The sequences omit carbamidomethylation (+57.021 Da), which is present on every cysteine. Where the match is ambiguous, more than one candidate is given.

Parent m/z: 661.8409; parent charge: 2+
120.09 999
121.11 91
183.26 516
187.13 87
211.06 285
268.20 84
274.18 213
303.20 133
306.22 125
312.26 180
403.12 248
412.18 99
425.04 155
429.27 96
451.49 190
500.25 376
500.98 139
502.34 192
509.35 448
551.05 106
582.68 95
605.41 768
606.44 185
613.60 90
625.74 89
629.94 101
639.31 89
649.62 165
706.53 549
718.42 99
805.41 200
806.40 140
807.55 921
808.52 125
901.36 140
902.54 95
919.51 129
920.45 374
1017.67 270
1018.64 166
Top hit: [+43.0058]-DFPLTGFVEVR, 0.80 or something unlisted, 0.20
Observed mass: 1321.667 Da
Marked peaks:
Imm-F 120.09
y2 274.18
b2 306.22
b3 or y3 403.12
y4 502.34
y9^2 509.35
y5 649.62
y6 706.53
y7 807.55
y7 iso1 808.52
y8 or b8 920.45
y9 1017.67
y9 iso1 1018.64

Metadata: The origin of the sample is Methylorubrum extorquens PA1. Experimental condition: strain: PA1; material: bacterial cells. The proteins had been digested by trypsin. Spectra were recorded on Orbitrap Fusion using HCD fragmentation. The fragment scans are low resolution (about ±0.5 m/z).